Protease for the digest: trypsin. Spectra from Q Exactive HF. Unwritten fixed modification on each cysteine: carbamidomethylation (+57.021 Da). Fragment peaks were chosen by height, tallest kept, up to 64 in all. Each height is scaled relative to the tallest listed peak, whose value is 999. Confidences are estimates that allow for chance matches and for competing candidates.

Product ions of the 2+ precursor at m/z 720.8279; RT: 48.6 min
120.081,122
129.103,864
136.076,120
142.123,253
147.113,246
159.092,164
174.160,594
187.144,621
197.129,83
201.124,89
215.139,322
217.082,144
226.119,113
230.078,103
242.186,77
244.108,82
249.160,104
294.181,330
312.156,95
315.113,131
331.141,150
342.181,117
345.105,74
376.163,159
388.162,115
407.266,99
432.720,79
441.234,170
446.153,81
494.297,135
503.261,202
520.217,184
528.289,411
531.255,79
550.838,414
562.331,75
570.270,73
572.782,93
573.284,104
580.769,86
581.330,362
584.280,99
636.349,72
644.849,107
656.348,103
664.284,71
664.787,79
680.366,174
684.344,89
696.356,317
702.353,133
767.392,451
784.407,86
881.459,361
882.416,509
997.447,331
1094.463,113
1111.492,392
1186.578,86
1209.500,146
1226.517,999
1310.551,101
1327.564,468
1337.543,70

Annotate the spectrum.
147.113  y1
294.181  y2
407.266  y3
494.297  y4
581.330  y5
696.356  y6
767.392  y7
882.416  y8
997.447  y9
1111.492  y10
1226.517  y11
1327.564  y12
664.284  y12++
215.139  b2
129.103  y1-H2O
1094.463  y10-NH3
1209.500  y11-NH3
197.129  b2-H2O
312.156  b3-H2O
187.144  a2
201.124  internal-SL
217.082  internal-TD
230.078  internal-DN
345.105  internal-DND
446.153  internal-TDND
120.081  immonium F
664.787  y12++ isotope

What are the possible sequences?
ITDNDDADSSLFK 99%

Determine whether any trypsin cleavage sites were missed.
Missed cleavages: none.

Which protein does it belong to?
Peptidase (CYJ91_13780, A0AAP8LV00, Lacticaseibacillus rhamnosus), residues 607 to 619 (not unique: other genes encoding it, 5).

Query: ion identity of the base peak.
The m/z 1226.517 peak is y11, meaning the last 11 residues (DNDDADSSLFK), charge 1+.

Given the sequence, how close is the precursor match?
Calculation gives m/z 720.8281, hence an error of -0.3 ppm.